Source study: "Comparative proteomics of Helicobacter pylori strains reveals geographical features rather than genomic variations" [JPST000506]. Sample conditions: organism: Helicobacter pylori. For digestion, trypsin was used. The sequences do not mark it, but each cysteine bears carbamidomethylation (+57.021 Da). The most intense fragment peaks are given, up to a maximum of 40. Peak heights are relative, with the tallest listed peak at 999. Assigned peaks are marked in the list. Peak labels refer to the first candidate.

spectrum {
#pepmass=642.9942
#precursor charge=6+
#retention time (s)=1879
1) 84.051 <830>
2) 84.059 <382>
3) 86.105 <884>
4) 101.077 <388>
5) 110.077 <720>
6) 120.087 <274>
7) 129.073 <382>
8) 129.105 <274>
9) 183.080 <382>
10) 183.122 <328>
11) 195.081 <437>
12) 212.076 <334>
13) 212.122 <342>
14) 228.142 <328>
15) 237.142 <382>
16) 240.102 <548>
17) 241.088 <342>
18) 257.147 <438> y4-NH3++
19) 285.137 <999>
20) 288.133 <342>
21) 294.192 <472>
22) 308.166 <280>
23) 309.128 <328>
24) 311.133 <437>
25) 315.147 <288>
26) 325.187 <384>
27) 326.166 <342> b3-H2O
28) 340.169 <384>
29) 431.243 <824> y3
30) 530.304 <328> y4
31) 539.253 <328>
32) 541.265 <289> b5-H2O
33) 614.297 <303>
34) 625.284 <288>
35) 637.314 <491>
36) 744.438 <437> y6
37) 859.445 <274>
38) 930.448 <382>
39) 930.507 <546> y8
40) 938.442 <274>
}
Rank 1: ETITNLNNSIAHFGTQEQQIQQAENIADTLVHFK
Confidence in the match: uncertain
Alternative assignments: nothing close
Neutral mass: 3851.922 Da